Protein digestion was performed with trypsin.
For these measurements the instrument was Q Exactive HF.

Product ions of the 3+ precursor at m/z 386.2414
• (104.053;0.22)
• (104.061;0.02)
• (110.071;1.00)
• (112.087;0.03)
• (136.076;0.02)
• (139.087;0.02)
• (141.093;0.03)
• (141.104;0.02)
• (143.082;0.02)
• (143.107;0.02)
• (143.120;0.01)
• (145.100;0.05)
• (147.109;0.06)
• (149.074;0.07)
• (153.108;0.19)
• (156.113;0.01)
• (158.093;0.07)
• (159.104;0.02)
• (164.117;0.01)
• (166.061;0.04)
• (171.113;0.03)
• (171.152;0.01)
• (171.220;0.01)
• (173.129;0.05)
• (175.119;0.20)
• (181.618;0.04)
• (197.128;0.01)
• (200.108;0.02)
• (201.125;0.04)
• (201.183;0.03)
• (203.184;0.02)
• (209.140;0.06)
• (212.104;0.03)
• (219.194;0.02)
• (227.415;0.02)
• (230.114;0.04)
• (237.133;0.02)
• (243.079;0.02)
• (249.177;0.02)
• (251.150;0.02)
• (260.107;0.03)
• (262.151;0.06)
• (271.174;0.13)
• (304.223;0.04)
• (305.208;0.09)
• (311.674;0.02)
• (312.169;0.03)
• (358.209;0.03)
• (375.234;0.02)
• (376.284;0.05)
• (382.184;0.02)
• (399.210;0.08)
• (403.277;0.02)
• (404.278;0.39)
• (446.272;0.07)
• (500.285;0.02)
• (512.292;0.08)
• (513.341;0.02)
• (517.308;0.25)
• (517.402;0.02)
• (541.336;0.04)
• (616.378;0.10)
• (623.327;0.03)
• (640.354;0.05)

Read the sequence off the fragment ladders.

The precursor appears at m/z 386.2414 with charge 3+; its neutral mass is 1155.702 Da.

y ladder as read from the C-terminus, with water plus a proton (19.018) as the base:
y1 175.119: +156.101 = R
y3 375.234: +200.115 = a gap that fits L/I + S, or T + V (order open)
y4 446.272: +71.038 = A
y5 517.308: +71.036 = A
y6 616.378: +99.070 = V
Remaining mass between the last y ion and MH+: 540.33 = a gap that fits H + V, after taking off the terminal +304.21 (order open)

b series, reading in from the N-terminus, initial value a proton (1.007):
b1 404.278: +403.271 = V with the terminal +304.21
b2 541.336: +137.058 = H

Combined: [+304.2054]-VHVAA[gap 200.115]R. These steps give only the mass of each gap.

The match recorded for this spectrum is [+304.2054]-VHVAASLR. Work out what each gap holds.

Gap 200.115 -> SL (200.116)
Total: 1155.703 Da calculated, 1155.702 Da from the precursor.

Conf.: confident, 99%
Matched peaks:
ion	m/z
y1	175.119
y3	375.234
y4	446.272
y5	517.308
y6	616.378
b1	404.278
b2	541.336
b2^2	271.174
y1-NH3	158.093
y3-NH3	358.209
y5-NH3	500.285
a1	376.284
a2	513.341
int AA	143.082
int VA	171.113
int SL-CO	173.129
int SL	201.125
int HV-CO	209.140
int AAS-H2O	212.104
int AAS	230.114
int HV	237.133
imm. H	110.071
imm. R-NH3	112.087